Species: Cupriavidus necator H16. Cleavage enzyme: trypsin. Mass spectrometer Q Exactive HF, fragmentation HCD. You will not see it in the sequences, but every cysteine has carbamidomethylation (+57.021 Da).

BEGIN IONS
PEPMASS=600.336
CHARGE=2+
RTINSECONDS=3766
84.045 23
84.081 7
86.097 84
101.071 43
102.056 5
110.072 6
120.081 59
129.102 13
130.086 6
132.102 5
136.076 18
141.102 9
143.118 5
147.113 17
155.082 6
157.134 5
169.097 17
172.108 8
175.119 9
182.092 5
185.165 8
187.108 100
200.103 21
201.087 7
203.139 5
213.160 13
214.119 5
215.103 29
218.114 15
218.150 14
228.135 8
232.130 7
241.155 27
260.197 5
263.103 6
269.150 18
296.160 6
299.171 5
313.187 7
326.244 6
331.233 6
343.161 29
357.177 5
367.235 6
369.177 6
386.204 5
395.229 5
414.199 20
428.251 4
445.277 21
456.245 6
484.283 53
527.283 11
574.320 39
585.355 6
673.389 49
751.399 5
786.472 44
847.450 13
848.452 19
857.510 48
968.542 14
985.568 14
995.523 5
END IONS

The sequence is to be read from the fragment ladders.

Precursor m/z = 600.336, charge = 2+, neutral mass = 1198.657 Da.

The y ladder begins at 19.018 (water plus a proton) and is read from the C-terminus:
y1 147.113: +128.095 = K
y2 218.150: +71.037 = A
y3 331.233: +113.083 = L/I
y4 445.277: +114.044 = N
y5 574.320: +129.043 = E
y6 673.389: +99.069 = V
y7 786.472: +113.083 = L/I
y8 857.510: +71.038 = A
y9 985.568: +128.058 = Q
Interval from the last y ion to the full peptide (MH+): 214.10 = possibly D + V (order not shown)

From the N-terminus, the b series, with one proton (1.007) as its origin:
b2 215.103: +214.096 = possibly D + V (order not shown)
b3 343.161: +128.058 = Q
b4 414.199: +71.038 = A
b5 527.283: +113.084 = L/I

Putting the steps together: [214.096]QALVENLAK. This is not a full sequence. L = Leu or Ile.

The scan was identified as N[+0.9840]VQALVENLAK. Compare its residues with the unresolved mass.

Gap 214.096 -> N[+0.9840]V (214.095)
Peptide mass: 1198.656 Da (calculated).

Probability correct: 98%
Annotated peaks: 84.045 -> imm. E-18; 84.081 -> imm. K-17; 86.097 -> imm. L/I; 101.071 -> imm. Q; 102.056 -> imm. E; 129.102 -> y1-18; 130.086 -> y1-17; 147.113 -> y1; 172.108 -> internal QA-28; 185.165 -> internal LV-28; 187.108 -> a2; 200.103 -> internal QA; 213.160 -> internal LV; 215.103 -> b2; 218.150 -> y2; 228.135 -> internal VQ; 299.171 -> internal VQA; 313.187 -> internal QAL; 331.233 -> y3; 343.161 -> b3; 357.177 -> internal ENL; 386.204 -> a4; 414.199 -> b4; 428.251 -> y4-17; 445.277 -> y4; 456.245 -> internal LVEN; 484.283 -> y9-18^2; 527.283 -> b5; 574.320 -> y5; 673.389 -> y6; 786.472 -> y7; 857.510 -> y8; 968.542 -> y9-17; 985.568 -> y9